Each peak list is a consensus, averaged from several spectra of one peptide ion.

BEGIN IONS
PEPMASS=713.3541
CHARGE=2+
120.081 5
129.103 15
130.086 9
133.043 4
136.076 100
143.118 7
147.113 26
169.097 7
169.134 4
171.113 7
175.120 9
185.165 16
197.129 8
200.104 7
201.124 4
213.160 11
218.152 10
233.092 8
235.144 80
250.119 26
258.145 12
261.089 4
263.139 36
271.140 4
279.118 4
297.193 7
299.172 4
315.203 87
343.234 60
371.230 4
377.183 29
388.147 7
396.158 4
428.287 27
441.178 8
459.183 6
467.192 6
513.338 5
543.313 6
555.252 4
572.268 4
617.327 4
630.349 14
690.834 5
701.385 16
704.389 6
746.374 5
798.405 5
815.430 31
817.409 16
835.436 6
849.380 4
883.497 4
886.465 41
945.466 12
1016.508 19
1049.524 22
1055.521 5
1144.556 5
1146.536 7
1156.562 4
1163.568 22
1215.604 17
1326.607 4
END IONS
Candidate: VYNYANASDLPAK (99%)
Calculated monoisotopic mass: 1424.6936 Da; Matched intensity: 64%; Cleavages seen: 11 of 12; From protein: L-asparaginase 2 (ansB, P00805)
Matched peaks: 129.103 y1-H2O; 130.086 y1-NH3; 136.076 immonium Y; 147.113 y1; 169.097 internal PA; 201.124 y2-NH3; 218.152 y2; 235.144 a2; 263.139 b2; 297.193 y3-H2O; 315.203 y3; 377.183 b3; 388.147 internal NASD; 428.287 y4; 441.178 internal YNY; 543.313 y5; 630.349 y6; 701.385 y7; 798.405 y8-NH3; 815.430 y8; 886.465 y9; 1049.524 y10; 1146.536 y11-NH3; 1163.568 y11

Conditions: Sample species: Escherichia coli. Fragmented using HCD.